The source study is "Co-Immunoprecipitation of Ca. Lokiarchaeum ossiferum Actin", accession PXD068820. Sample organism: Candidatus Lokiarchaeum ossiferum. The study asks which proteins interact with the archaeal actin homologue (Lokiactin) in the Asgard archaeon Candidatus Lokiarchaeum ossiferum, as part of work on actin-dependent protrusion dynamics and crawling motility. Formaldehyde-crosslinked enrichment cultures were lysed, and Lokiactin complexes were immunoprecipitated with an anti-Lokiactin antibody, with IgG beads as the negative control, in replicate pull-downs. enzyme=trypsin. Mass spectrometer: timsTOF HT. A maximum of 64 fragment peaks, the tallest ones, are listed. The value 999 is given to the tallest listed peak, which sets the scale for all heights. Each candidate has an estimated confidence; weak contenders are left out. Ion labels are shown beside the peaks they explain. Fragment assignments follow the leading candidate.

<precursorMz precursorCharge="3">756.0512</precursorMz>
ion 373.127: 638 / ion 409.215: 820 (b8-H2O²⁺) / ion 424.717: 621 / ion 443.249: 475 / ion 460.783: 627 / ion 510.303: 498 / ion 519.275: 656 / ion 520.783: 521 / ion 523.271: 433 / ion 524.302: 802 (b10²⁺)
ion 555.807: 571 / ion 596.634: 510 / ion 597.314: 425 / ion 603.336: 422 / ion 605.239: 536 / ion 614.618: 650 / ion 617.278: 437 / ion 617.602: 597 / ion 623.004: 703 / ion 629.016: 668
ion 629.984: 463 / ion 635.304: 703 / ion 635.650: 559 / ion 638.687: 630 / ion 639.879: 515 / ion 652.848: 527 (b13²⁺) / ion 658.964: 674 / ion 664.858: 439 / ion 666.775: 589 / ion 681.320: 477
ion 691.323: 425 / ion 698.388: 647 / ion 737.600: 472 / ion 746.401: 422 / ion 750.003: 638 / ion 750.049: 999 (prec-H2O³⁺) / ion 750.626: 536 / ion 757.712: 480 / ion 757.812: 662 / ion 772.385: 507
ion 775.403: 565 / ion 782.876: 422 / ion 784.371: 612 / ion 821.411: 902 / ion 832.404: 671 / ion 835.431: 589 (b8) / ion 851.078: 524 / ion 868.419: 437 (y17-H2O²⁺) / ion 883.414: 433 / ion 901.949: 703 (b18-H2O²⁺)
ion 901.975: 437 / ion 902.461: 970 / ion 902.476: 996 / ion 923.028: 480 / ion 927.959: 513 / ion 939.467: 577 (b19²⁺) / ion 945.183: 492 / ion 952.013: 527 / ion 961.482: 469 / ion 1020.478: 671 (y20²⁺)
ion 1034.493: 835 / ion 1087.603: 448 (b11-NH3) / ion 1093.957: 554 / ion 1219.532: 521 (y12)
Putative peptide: ILTANGHQIVGEADSANEGIEK
Probability: 60%
Alternative assignments: none
Observed mass: 2265.132 Da